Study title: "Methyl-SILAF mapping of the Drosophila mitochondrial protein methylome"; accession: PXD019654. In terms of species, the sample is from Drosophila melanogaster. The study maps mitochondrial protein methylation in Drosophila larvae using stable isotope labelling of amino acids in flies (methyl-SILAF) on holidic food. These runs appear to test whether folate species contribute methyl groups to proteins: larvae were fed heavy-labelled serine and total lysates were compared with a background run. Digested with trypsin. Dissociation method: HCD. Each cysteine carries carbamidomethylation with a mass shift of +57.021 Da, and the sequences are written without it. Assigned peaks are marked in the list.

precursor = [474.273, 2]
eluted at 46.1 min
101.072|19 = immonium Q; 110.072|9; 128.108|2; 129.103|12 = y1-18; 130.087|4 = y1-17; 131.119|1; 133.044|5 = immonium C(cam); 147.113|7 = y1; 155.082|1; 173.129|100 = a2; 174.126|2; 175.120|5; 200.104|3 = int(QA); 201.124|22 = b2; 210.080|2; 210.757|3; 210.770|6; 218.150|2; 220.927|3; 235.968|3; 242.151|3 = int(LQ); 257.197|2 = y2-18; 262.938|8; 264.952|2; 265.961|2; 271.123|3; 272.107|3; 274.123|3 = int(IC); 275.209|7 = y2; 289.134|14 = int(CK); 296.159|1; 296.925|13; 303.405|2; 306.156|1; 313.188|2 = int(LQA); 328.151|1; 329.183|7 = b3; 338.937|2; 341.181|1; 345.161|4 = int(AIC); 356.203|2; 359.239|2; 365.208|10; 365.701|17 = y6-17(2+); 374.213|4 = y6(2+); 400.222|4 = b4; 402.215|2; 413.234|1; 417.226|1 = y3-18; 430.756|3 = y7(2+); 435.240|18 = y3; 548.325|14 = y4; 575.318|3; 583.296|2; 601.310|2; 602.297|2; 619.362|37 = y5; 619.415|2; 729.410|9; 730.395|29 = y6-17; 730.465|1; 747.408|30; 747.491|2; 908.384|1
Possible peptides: {"SLQAICKK": "99%"}
Calculated mass: 946.5270 Da
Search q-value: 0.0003